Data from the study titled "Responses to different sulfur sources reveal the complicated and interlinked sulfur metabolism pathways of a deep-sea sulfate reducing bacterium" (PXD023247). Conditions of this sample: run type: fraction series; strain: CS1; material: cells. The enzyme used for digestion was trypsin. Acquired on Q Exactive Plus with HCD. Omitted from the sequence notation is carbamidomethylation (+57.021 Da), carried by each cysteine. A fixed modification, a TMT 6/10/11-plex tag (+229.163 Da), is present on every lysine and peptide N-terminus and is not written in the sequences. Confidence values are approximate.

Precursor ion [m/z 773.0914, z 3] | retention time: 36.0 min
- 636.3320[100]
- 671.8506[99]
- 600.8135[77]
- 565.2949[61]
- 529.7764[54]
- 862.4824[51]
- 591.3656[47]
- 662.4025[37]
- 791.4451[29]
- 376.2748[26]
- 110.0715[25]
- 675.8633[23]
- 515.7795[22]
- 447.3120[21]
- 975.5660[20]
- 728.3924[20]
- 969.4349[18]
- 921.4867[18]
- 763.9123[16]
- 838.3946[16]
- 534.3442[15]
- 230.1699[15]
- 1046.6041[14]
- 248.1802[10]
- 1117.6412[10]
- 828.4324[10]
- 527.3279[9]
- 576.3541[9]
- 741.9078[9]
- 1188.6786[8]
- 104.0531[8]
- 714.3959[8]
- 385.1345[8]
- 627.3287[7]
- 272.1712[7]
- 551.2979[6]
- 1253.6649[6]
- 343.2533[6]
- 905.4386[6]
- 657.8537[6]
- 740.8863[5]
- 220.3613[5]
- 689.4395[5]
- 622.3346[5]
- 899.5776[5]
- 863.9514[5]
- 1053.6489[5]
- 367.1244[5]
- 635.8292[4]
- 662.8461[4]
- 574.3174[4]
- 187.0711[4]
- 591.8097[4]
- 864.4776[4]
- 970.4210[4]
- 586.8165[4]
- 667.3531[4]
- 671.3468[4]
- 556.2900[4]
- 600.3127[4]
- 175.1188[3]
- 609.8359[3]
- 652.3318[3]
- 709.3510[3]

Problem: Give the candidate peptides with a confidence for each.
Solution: IFSTQDHAAAAIAEAGSAK
Probability correct: 0.99

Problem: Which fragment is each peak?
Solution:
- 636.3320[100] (b10 2+)
- 671.8506[99] (b11 2+)
- 600.8135[77] (b9 2+)
- 565.2949[61] (b8 2+)
- 529.7764[54] (b7 2+)
- 862.4824[51] (y7)
- 591.3656[47] (y4)
- 662.4025[37] (y5)
- 791.4451[29] (y6)
- 376.2748[26] (y1)
- 110.0715[25] (immonium H)
- 675.8633[23] (none)
- 515.7795[22] (none)
- 447.3120[21] (y2)
- 975.5660[20] (y8)
- 728.3924[20] (b12 2+)
- 969.4349[18] (none)
- 921.4867[18] (b6)
- 763.9123[16] (b13 2+)
- 838.3946[16] (none)
- 534.3442[15] (y3)
- 230.1699[15] (cleaved tag)
- 1046.6041[14] (y9)
- 248.1802[10] (none)
- 1117.6412[10] (y10)
- 828.4324[10] (b14 2+)
- 527.3279[9] (none)
- 576.3541[9] (none)
- 741.9078[9] (none)
- 1188.6786[8] (y11)
- 104.0531[8] (none)
- 714.3959[8] (none)
- 385.1345[8] (none)
- 627.3287[7] (b10-H2O 2+)
- 272.1712[7] (none)
- 551.2979[6] (none)
- 1253.6649[6] (none)
- 343.2533[6] (b1)
- 905.4386[6] (none)
- 657.8537[6] (none)
- 740.8863[5] (none)
- 220.3613[5] (none)
- 689.4395[5] (none)
- 622.3346[5] (none)
- 899.5776[5] (none)
- 863.9514[5] (b15 2+)
- 1053.6489[5] (none)
- 367.1244[5] (none)
- 635.8292[4] (none)
- 662.8461[4] (b11-H2O 2+)
- 574.3174[4] (none)
- 187.0711[4] (none)
- 591.8097[4] (b9-H2O 2+)
- 864.4776[4] (none)
- 970.4210[4] (none)
- 586.8165[4] (none)
- 667.3531[4] (none)
- 671.3468[4] (none)
- 556.2900[4] (b8-H2O 2+)
- 600.3127[4] (none)
- 175.1188[3] (none)
- 609.8359[3] (none)
- 652.3318[3] (none)
- 709.3510[3] (none)